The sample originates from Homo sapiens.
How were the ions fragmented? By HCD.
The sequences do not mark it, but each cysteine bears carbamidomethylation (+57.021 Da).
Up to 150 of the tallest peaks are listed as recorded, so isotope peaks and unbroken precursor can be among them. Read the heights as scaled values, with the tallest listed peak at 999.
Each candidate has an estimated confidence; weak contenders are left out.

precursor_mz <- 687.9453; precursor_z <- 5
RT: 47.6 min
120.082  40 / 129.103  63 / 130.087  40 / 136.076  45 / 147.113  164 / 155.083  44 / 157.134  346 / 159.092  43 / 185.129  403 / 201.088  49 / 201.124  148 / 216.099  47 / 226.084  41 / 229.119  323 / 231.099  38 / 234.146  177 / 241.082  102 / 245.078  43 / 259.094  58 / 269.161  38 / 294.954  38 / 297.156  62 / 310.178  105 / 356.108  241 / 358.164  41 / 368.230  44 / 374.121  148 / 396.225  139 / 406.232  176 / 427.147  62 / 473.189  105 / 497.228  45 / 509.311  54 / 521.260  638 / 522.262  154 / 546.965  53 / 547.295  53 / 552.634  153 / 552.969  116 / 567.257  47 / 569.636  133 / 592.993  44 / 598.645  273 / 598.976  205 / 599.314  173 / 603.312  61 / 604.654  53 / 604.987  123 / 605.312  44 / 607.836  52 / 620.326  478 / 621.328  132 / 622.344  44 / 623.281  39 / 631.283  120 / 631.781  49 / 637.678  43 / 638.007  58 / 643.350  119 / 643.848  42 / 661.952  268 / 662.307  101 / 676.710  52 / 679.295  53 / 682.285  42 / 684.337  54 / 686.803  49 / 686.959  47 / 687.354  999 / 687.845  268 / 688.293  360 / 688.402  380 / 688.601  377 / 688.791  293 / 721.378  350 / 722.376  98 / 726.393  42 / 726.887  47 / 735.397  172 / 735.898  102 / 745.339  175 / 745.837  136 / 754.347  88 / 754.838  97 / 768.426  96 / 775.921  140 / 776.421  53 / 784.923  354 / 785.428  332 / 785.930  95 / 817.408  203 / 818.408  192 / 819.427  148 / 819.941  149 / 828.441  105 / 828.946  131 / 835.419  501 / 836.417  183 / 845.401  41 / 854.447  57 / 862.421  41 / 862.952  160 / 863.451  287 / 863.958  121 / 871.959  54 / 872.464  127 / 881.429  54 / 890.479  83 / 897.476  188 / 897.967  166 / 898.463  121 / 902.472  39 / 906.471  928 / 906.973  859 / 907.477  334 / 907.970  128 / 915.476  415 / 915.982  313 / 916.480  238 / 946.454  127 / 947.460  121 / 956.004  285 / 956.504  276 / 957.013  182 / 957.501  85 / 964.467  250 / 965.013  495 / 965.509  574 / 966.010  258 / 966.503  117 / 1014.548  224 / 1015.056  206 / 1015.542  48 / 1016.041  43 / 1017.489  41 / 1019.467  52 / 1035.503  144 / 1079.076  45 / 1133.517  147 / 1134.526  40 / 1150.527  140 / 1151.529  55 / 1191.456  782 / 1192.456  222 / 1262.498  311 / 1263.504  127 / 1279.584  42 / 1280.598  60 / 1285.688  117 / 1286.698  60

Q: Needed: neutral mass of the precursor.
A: The expression (m/z − 1.00728) × 5 evaluates to 3434.690 Da.

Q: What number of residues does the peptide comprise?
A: Peptide length = 34 residues.

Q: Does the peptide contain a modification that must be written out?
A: No.

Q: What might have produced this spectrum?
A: GPAAVLKPDEVHAPSVSSSVVEEDAENTVDTASK
Assignment confidence: near certain

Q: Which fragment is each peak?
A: 129.103 -> y1-H2O | 130.087 -> y1-NH3 | 147.113 -> y1 | 155.083 -> b2 | 201.088 -> AE internal | 201.124 -> TV internal | 216.099 -> NT internal | 229.119 -> EV internal | 231.099 -> EE-CO internal | 234.146 -> y2 | 241.082 -> EE-H2O internal | 245.078 -> DE internal | 259.094 -> EE internal | 269.161 -> a4 | 297.156 -> b4 | 358.164 -> VEE internal | 368.230 -> a5 | 374.121 -> EED internal | 396.225 -> b5 | 406.232 -> y4 | 473.189 -> VEED internal | 509.311 -> b6 | 521.260 -> y5 | 522.262 -> y5 13C | 552.634 -> b17(3+) | 552.969 -> b17(3+) 13C | 567.257 -> y11-NH3(2+) | 603.312 -> y6-NH3 | 607.836 -> b12(2+) | 620.326 -> y6 | 621.328 -> y6 13C | 631.283 -> y12-H2O(2+) | 631.781 -> y12-H2O(2+) 13C | 643.350 -> b13(2+) | 643.848 -> b13(2+) 13C | 676.710 -> b21(3+) | 684.337 -> prec-H2O(5+) | 721.378 -> y7 | 722.376 -> y7 13C | 726.393 -> b15-H2O(2+) | 726.887 -> b15-NH3(2+) | 735.397 -> b15(2+) | 735.898 -> b15(2+) 13C | 745.339 -> y14-H2O(2+) | 745.837 -> y14-H2O(2+) 13C | 754.347 -> y14(2+) | 775.921 -> b16-H2O(2+) | 776.421 -> b16-H2O(2+) 13C | 784.923 -> b16(2+) | 785.428 -> b16(2+) 13C | 785.930 -> b16(2+) 13C2 | 817.408 -> y8-H2O | 818.408 -> y8-H2O 13C | 819.427 -> b17-H2O(2+) | 819.941 -> b17-NH3(2+) | 828.441 -> b17(2+) | 828.946 -> b17(2+) 13C | 835.419 -> y8 | 836.417 -> y8 13C | 862.952 -> b18-H2O(2+) | 863.451 -> b18-NH3(2+) | 863.958 -> b18-NH3(2+) 13C | 871.959 -> b18(2+) | 906.471 -> b19-H2O(2+) | 906.973 -> b19-H2O(2+) 13C | 907.477 -> b19-H2O(2+) 13C2 | 915.476 -> b19(2+) | 915.982 -> b19(2+) 13C | 916.480 -> b19(2+) 13C2 | 946.454 -> y9-H2O | 947.460 -> y9-H2O 13C | 956.004 -> b20-H2O(2+) | 956.504 -> b20-H2O(2+) 13C | 957.013 -> b20-H2O(2+) 13C2 | 964.467 -> y9 | 965.013 -> b20(2+) | 965.509 -> b20(2+) 13C | 966.010 -> b20(2+) 13C2 | 1014.548 -> b21(2+) | 1015.056 -> b21(2+) 13C | 1017.489 -> y10-H2O | 1035.503 -> y10 | 1079.076 -> b22(2+) | 1133.517 -> y11-NH3 | 1134.526 -> y11-NH3 13C | 1150.527 -> y11 | 1151.529 -> y11 13C | 1279.584 -> y12 | 1280.598 -> y12 13C | 1285.688 -> b13 | 1286.698 -> b13 13C

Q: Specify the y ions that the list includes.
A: y1, y2, y4, y5, y6, y7, y8, y9, y10, y11, y12 and y14.